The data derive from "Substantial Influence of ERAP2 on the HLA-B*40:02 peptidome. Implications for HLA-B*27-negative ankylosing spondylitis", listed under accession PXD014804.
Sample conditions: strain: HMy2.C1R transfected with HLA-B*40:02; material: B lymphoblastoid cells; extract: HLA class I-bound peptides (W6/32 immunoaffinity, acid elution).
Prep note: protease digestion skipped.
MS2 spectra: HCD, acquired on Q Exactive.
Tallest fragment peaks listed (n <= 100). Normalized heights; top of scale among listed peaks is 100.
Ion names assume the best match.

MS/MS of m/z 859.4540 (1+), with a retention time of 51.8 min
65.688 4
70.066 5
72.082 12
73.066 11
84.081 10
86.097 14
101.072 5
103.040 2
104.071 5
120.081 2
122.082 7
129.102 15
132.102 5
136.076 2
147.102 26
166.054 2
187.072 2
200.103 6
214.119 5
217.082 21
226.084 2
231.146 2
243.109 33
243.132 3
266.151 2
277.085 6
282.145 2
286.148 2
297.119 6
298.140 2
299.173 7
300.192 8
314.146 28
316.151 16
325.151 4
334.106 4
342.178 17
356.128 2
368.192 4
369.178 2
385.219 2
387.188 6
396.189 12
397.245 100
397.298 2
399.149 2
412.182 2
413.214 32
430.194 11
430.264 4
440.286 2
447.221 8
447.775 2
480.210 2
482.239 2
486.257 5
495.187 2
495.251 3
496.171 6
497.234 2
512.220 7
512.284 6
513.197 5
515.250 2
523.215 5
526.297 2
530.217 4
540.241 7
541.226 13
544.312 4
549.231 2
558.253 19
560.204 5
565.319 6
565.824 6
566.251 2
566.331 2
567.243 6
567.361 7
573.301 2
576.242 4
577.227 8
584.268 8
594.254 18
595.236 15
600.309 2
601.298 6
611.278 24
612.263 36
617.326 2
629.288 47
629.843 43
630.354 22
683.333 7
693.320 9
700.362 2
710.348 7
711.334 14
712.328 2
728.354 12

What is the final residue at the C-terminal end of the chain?
It is leucine or isoleucine (L/I).

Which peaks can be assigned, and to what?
[(132.102, "y1 +L"), (430.264, "y4 +QAV"), (544.312, "y5 +N"), (217.082, "b2 +SE"), (316.151, "b3 +V"), (430.194, "b4 +N"), (558.253, "b5 +Q"), (629.288, "b6 +A"), (728.354, "b7 +V"), (412.182, "b4-18"), (540.241, "b5-18"), (541.226, "b5-17"), (611.278, "b6-18"), (612.263, "b6-17"), (710.348, "b7-18"), (711.334, "b7-17"), (601.298, "a6"), (700.362, "a7"), (299.173, "internal QAV"), (314.146, "internal NQA"), (342.178, "internal VNQ"), (413.214, "internal VNQA"), (72.082, "V immonium"), (86.097, "L/I immonium"), (101.072, "Q immonium")]

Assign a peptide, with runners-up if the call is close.
SEVNQAVL
P(correct): 99%
Lower-ranked matches: nothing close